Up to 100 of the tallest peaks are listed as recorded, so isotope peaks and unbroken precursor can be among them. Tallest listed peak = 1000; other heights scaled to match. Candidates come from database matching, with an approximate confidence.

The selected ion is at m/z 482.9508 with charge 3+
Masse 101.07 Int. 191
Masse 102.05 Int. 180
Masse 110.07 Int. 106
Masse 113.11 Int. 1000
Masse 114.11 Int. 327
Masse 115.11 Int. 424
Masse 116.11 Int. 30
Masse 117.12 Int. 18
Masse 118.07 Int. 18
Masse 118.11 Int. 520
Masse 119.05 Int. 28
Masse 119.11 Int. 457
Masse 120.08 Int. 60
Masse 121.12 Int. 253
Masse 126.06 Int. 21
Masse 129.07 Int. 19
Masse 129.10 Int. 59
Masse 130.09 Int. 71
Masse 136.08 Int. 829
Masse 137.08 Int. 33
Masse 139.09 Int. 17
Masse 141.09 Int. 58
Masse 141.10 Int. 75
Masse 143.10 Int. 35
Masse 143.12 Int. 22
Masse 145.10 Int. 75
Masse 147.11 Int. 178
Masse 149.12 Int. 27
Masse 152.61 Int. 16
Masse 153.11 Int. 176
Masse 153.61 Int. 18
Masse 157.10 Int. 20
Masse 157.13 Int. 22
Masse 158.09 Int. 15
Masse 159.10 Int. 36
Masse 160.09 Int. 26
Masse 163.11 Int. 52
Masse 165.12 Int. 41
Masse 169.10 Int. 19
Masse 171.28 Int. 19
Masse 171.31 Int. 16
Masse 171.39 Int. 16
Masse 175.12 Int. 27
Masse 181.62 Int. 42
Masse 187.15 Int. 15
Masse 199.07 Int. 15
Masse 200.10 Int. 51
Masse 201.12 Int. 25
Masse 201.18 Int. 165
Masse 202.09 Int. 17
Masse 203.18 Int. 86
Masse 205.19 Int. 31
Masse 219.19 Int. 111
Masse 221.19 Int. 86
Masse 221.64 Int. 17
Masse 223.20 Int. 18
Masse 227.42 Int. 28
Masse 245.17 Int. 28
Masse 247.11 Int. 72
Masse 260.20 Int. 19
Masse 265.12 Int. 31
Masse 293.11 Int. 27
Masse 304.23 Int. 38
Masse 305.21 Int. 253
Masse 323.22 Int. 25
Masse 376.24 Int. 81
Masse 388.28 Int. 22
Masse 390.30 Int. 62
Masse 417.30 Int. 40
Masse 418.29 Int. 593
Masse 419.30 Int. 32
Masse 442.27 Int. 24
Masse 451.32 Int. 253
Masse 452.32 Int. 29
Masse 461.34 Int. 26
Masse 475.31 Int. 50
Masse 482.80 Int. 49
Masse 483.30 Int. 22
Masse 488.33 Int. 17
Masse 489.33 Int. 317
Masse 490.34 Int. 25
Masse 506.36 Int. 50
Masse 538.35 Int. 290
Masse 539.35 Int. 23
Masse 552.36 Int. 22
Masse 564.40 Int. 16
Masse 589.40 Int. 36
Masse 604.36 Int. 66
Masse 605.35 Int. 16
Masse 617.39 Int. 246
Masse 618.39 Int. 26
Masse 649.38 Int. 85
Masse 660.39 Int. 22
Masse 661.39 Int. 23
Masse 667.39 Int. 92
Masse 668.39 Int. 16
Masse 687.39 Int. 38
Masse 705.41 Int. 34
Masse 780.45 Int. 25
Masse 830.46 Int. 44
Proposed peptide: [+304.2054]-LAQYESK[+304.2054]
Probability: 98%
Formula: C51[13C]14H107N15[15N]2O19 | Theoretical neutral mass: 1445.8340 Da | Cleavages seen: 6 of 6 | Neutral mass: 1445.831 Da
Marked peaks:
y_1 451.32
y_2 538.35
y_3 667.39
y_4 830.46
b_1 418.29
b_2 489.33
b_3 617.39
b_4 780.45
y_3-H2O 649.38
a_1 390.30
a_2 461.34
a_3 589.40
internal AQ 200.10
internal YE 293.11
immonium Q 101.07
immonium E 102.05
immonium Y 136.08
whole tag 305.21
reporter ion 113.11
reporter ion 114.11
reporter ion 115.11
reporter ion 116.11
reporter ion 117.12
reporter ion 118.11
reporter ion 119.11
reporter ion 121.12
immonium Y M+1 137.08
b_1 M+1 419.30
y_1 M+1 452.32
b_2 M+1 490.34
y_2 M+1 539.35
b_3 M+1 618.39
y_3 M+1 668.39

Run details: Organism: Capra hircus. The sample: strain: Anhui white goat; material: ovary; itraq mix: prepubertal and pubertal ovaries. Peptides were generated by digestion with trypsin. The data come from Q Exactive HF.